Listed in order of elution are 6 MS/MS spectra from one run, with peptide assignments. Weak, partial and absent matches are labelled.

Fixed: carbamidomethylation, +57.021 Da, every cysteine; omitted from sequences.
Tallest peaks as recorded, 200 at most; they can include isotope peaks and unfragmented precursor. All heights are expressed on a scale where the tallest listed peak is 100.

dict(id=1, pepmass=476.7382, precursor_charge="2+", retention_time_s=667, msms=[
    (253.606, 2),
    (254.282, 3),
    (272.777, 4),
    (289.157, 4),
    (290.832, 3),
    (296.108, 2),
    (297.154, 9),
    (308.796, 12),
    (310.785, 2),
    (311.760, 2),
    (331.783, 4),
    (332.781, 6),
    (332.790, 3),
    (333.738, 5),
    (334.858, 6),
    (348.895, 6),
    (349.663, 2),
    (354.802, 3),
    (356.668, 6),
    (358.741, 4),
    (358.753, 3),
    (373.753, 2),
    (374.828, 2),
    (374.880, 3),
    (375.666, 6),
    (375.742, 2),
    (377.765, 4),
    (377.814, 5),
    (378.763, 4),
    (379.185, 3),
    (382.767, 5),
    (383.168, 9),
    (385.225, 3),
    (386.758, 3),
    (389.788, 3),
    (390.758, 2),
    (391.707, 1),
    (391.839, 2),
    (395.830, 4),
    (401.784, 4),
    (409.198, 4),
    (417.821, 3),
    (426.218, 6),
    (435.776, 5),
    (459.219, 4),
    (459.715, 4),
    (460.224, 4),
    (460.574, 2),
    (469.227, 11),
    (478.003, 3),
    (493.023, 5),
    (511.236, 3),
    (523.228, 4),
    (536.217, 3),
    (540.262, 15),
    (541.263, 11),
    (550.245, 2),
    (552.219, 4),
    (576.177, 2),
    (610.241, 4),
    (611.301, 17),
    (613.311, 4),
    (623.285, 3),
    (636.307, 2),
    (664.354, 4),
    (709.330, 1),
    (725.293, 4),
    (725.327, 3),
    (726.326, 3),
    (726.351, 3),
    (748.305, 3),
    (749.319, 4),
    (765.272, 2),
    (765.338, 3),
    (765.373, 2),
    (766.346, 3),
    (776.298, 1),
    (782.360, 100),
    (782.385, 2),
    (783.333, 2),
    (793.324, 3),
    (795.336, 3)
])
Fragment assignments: [(289.16, "y2+"), (426.22, "y3+"), (540.26, "y4+"), (611.30, "y5+"), (725.33, "y6+"), (782.36, "y7+"), (409.20, "y3-NH3+"), (523.23, "y4-NH3+"), (765.34, "y7-NH3+"), (383.17, "y7-NH3++")]
Proposed sequence: GIGNANHNR - near certain
Modifications: none; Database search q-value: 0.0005; Measured neutral mass: 951.462 Da

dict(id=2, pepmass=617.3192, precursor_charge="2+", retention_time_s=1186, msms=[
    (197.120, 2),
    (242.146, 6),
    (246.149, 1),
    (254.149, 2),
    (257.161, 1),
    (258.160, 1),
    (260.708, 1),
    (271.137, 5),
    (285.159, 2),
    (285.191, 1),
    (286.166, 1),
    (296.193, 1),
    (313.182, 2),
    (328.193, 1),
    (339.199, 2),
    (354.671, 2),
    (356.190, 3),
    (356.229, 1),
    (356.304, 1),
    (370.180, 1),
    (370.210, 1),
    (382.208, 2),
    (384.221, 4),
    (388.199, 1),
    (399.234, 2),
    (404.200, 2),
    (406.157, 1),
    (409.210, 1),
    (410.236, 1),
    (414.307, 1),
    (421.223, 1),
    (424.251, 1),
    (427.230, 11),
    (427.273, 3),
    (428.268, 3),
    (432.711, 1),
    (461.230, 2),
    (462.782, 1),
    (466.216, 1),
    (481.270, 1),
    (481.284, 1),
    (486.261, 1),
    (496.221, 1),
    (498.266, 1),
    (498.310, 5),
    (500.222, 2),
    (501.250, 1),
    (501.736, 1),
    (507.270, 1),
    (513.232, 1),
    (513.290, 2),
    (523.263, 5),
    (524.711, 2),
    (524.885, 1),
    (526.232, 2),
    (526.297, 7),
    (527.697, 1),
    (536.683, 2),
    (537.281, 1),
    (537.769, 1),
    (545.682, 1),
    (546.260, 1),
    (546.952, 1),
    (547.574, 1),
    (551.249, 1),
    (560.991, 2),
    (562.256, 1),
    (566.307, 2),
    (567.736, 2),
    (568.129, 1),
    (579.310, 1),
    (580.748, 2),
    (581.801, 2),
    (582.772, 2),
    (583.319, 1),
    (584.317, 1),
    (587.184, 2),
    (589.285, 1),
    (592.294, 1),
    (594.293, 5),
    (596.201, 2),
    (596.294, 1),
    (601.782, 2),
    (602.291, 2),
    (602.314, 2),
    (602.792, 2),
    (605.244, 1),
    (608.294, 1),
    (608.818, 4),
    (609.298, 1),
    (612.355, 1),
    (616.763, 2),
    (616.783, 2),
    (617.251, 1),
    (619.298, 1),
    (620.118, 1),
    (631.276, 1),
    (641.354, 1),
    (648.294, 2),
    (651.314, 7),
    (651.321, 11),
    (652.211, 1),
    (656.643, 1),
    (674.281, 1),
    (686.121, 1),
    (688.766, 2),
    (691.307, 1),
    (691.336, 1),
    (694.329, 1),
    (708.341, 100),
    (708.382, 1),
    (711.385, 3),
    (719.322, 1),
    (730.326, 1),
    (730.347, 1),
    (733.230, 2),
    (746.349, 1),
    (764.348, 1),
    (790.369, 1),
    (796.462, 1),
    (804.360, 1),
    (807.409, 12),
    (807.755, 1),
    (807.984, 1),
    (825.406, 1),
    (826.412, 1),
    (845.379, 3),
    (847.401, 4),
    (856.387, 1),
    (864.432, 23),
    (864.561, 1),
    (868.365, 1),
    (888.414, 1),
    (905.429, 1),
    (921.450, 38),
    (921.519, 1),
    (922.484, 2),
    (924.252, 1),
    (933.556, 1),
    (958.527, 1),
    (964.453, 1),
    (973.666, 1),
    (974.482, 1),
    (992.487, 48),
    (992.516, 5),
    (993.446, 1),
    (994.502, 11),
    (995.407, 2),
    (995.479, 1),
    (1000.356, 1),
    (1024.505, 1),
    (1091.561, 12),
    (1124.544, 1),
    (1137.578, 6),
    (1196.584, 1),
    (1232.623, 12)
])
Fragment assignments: [(523.26, "y4+"), (594.29, "y5+"), (651.32, "y6+"), (708.34, "y7+"), (354.67, "y7++"), (807.41, "y8+"), (864.43, "y9+"), (921.45, "y10+"), (461.23, "y10++"), (992.49, "y11+"), (1091.56, "y12+"), (581.80, "y13++"), (242.15, "b3+"), (313.18, "b4+"), (370.21, "b5+"), (427.23, "b6+"), (526.30, "b7+"), (583.32, "b8+"), (711.39, "b10+"), (691.31, "y7-NH3+"), (847.40, "y9-NH3+"), (537.77, "y12-NH3++"), (285.19, "a4+"), (399.23, "a6+")]
Proposed sequence: AAVAGGVGGANYAR - near certain
Modifications: none; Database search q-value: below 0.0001; Measured neutral mass: 1232.624 Da

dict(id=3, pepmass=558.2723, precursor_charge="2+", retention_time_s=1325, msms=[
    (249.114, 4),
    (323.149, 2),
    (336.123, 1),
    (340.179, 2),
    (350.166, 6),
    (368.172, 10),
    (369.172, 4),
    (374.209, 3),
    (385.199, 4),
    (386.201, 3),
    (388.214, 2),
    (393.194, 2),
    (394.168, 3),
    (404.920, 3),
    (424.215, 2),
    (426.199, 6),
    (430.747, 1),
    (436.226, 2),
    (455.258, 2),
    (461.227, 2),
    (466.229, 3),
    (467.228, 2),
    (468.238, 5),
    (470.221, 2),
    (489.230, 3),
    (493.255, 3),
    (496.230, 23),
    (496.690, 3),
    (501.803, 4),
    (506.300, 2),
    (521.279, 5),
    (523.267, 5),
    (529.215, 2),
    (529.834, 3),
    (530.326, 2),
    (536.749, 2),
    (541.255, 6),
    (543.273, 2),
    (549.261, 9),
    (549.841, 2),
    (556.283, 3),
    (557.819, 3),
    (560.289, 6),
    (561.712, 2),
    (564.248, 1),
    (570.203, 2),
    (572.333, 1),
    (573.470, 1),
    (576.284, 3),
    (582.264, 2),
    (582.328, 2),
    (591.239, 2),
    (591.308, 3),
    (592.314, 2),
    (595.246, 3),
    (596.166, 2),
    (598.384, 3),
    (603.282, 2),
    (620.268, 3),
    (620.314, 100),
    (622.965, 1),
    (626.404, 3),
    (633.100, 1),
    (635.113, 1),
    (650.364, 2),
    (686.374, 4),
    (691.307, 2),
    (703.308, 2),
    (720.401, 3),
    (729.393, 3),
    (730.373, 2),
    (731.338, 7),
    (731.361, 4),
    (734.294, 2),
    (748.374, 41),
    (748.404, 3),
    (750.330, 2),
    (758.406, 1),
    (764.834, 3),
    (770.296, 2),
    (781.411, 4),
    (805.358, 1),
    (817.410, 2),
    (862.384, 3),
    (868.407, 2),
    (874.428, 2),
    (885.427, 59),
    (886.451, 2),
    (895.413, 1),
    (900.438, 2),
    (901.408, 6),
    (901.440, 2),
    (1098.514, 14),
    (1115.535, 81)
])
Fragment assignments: [(436.23, "y4+"), (523.27, "y5+"), (620.31, "y6+"), (748.37, "y7+"), (885.43, "y8+"), (368.17, "b3+"), (496.23, "b4+"), (603.28, "y6-NH3+"), (730.37, "y7-H2O+"), (731.34, "y7-NH3+"), (868.41, "y8-NH3+"), (350.17, "b3-H2O+"), (340.18, "a3+"), (468.24, "a4+"), (549.26, "precursor-H2O++"), (1115.54, "precursor+"), (369.17, "b3+ isotope")]
Proposed sequence: MVHQPSGGFR - near certain
Modifications: none; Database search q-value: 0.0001; Measured neutral mass: 1114.530 Da

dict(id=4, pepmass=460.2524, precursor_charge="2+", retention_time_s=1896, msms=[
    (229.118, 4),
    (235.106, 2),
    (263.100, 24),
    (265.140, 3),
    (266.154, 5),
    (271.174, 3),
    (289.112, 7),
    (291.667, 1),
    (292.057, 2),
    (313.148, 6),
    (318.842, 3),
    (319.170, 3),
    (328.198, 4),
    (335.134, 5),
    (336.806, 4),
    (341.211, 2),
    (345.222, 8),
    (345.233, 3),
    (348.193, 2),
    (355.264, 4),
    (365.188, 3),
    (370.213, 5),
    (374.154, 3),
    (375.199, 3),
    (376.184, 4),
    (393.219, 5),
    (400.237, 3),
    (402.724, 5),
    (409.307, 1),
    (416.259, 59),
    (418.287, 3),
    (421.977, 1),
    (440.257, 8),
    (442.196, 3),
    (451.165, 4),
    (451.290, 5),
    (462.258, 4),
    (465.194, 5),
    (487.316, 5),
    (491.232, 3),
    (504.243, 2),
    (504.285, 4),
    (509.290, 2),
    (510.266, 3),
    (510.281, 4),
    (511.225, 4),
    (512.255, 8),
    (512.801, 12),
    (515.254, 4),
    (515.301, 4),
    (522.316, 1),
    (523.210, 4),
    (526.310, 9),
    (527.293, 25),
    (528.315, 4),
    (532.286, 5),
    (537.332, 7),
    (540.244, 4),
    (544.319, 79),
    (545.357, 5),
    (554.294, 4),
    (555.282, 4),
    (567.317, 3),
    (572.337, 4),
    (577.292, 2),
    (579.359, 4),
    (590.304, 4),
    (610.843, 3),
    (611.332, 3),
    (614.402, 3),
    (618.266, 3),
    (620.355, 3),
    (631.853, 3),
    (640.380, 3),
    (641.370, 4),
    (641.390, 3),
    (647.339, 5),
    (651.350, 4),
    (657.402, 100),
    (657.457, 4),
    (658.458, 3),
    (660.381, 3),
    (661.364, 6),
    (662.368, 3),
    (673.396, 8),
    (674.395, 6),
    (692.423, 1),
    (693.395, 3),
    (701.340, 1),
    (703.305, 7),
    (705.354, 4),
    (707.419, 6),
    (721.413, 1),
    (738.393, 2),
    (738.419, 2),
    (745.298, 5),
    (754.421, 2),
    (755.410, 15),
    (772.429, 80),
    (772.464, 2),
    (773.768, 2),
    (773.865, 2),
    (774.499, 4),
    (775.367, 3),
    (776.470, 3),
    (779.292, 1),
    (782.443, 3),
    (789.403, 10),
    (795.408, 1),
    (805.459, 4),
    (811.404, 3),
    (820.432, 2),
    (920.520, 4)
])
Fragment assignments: [(345.22, "y3+"), (416.26, "y4+"), (544.32, "y5+"), (657.40, "y6+"), (772.43, "y7+"), (263.10, "b2+"), (376.18, "b3+"), (504.24, "b4+"), (271.17, "y2-NH3+"), (328.20, "y3-NH3+"), (527.29, "y5-NH3+"), (640.38, "y6-NH3+"), (754.42, "y7-H2O+"), (235.11, "a2+"), (348.19, "a3+"), (229.12, "internal-DL")]
Proposed sequence: FDLQAGLR - near certain
Modifications: none; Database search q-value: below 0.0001; Measured neutral mass: 918.490 Da

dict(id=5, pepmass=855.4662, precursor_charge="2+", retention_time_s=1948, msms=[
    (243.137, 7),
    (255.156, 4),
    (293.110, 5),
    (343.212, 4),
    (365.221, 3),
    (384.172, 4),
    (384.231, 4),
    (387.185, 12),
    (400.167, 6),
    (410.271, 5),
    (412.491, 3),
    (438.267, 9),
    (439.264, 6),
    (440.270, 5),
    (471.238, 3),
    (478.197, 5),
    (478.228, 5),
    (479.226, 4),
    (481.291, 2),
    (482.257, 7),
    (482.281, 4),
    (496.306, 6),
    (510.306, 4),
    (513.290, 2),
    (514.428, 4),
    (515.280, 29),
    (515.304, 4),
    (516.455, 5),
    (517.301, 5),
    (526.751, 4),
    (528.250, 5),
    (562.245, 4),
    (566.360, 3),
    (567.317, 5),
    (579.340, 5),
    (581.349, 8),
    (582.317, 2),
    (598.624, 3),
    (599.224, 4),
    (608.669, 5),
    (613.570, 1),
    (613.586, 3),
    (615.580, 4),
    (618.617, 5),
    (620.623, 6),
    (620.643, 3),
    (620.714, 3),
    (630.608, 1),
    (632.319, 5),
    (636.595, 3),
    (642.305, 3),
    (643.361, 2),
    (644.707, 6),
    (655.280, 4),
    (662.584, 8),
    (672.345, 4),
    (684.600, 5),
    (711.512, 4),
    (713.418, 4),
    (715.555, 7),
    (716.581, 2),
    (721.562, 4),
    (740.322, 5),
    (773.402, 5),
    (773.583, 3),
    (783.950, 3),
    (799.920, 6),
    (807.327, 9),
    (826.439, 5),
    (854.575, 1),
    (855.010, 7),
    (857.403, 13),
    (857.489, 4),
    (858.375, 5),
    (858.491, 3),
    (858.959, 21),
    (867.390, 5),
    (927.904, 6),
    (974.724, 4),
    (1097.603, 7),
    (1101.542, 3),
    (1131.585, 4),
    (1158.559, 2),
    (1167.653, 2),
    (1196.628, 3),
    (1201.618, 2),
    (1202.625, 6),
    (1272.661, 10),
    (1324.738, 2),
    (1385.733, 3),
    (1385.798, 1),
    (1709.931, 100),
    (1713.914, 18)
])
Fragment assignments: [(387.19, "y4+"), (515.28, "y5+"), (713.42, "y7+"), (1201.62, "y12+"), (1272.66, "y13+"), (1385.73, "y14+"), (438.27, "b5+"), (410.27, "a5+")]
Proposed sequence: VGPALAAGCTVVVKPAAE - likely
Measured neutral mass: 1708.918 Da

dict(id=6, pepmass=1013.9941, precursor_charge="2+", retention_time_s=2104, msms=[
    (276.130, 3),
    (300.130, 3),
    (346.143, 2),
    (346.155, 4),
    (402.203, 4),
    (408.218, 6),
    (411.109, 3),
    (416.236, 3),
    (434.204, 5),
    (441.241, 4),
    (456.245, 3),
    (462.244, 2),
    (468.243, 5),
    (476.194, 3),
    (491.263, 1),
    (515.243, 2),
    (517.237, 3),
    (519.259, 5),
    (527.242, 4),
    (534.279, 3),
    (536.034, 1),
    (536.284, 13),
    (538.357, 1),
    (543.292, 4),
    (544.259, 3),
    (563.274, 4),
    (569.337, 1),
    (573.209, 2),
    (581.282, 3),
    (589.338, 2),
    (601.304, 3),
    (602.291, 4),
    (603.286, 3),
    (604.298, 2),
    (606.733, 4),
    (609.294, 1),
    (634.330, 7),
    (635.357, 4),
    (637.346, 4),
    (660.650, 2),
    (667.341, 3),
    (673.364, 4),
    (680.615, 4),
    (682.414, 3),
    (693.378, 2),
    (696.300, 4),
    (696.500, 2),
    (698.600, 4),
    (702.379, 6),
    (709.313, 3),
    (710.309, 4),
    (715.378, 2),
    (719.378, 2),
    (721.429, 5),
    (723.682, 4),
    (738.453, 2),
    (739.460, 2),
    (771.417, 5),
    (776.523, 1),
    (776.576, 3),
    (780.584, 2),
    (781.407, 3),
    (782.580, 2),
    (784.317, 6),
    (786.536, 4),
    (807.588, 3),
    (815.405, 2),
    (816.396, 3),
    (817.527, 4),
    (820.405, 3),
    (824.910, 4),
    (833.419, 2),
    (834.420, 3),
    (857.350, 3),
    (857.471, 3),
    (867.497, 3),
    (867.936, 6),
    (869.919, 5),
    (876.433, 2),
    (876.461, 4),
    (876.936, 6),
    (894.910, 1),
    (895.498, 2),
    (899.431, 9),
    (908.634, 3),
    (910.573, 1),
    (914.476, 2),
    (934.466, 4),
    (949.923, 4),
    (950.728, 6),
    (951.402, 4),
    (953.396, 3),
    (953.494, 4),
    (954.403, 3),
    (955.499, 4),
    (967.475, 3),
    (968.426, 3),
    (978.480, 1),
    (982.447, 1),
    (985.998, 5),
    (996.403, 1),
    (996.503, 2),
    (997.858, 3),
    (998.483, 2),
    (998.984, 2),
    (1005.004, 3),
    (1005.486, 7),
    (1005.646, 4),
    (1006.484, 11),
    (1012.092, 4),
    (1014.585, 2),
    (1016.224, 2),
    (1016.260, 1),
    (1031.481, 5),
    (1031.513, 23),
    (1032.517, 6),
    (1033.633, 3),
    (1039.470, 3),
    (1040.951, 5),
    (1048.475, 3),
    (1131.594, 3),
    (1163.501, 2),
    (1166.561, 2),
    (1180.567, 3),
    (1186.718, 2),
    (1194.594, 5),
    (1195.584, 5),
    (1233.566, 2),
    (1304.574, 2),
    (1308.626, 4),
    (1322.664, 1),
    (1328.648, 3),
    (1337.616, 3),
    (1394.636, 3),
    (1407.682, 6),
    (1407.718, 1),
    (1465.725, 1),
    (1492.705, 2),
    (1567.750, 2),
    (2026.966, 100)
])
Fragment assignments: [(536.28, "y4+"), (635.36, "y5+"), (934.47, "y8+"), (1031.51, "y9+"), (1194.59, "y10+"), (1308.63, "y11+"), (1407.68, "y12+"), (876.43, "y16++"), (276.13, "b2+"), (462.24, "b4+"), (519.26, "b5+"), (719.38, "b7+"), (833.42, "b8+"), (1180.57, "b11+"), (867.94, "y16-NH3++"), (346.14, "b3-NH3+"), (602.29, "b6-H2O+"), (603.29, "b6-NH3+"), (815.41, "b8-H2O+"), (816.40, "b8-NH3+"), (978.48, "b9-H2O+"), (491.26, "a5+"), (1005.00, "precursor-H2O++"), (1005.49, "precursor-NH3++"), (1032.52, "y9+ isotope")]
Proposed sequence: FQSVGTVNYPSPDVPYTR - near certain
Modifications: none; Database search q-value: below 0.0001; Measured neutral mass: 2025.974 Da

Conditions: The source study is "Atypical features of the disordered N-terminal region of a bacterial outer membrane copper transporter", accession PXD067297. Biological source: Caulobacter vibrioides NA1000. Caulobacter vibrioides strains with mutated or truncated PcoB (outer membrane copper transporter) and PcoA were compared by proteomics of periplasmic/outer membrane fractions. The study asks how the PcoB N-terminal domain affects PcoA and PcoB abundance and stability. Experimental condition: strain: NA1000; medium: PYE. The protease here was trypsin. The instrument was timsTOF Pro.